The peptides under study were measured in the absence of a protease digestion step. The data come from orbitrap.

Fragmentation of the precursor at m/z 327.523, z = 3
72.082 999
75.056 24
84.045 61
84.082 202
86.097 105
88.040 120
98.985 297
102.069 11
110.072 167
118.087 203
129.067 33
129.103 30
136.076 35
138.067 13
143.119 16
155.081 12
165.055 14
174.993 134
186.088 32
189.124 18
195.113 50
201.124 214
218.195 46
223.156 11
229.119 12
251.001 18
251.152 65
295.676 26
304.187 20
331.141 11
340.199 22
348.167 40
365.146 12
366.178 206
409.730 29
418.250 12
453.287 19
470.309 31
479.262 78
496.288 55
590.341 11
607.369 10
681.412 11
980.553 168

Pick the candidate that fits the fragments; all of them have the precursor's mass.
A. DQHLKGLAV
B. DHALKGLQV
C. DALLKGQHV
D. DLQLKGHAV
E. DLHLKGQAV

E, which is DLHLKGQAV. Matched b and y ions: 2 for A, 1 for B, 2 for C, 3 for D and 5 for E.

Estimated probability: 0.99
Interpreted peaks: 118.09 y1 +V, 189.12 y2 +A, 229.12 b2 +DL, 366.18 b3 +H, 479.26 b4 +L, 348.17 b3-H2O, 88.04 a1, 201.12 a2, 980.55 parent, 186.09 internal GQ, 223.16 internal LH-CO, 251.15 internal LH, 72.08 Imm-V, 84.05 Imm-Q-NH3, 84.08 Imm-K-NH3, 86.10 Imm-L/I, 110.07 Imm-H